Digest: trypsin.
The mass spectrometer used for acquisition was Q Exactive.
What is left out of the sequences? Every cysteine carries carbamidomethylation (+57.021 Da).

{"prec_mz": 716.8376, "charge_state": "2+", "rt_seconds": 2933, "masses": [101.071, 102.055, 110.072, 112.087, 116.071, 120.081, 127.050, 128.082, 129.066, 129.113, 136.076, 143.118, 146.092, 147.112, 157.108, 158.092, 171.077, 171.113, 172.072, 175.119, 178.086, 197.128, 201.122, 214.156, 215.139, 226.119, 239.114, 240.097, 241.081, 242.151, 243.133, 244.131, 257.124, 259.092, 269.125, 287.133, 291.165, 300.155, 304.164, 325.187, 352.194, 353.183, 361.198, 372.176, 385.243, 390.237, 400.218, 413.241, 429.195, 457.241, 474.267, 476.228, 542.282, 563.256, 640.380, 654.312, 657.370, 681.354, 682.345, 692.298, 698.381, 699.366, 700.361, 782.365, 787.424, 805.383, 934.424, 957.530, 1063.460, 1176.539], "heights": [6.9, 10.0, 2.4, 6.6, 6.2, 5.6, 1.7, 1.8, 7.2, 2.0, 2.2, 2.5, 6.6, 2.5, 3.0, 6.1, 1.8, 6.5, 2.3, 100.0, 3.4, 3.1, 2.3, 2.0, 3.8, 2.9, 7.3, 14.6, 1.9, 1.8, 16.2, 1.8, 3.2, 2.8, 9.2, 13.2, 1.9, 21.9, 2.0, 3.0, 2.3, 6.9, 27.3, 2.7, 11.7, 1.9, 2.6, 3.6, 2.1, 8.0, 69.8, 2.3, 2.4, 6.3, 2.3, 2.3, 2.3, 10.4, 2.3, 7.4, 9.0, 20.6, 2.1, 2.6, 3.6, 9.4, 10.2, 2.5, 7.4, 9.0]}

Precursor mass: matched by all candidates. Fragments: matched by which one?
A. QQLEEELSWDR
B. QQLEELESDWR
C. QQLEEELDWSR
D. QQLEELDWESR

Answer: B

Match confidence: 0.99
Fragment assignments:
- 175.119: y1
- 361.198: y2
- 243.133: internal LE
- 240.097: b2-17
- 934.424: y7
- 102.055: imm E
- 805.383: y6
- 1176.539: y9
- 1063.460: y8
- 692.298: y5
- 239.114: b2-18
- 353.183: b3-17
- 101.071: a1
- 112.087: imm R-17
- 563.256: y4
- 158.092: y1-17
- 215.139: internal LE-28
- 257.124: b2
- 157.108: y1-18
- 259.092: internal EE
- 372.176: internal LEE
- 476.228: y3
- 352.194: b3-18
- 214.156: internal QL-28
- 129.113: imm R
- 241.081: internal EE-18
- 242.151: internal QL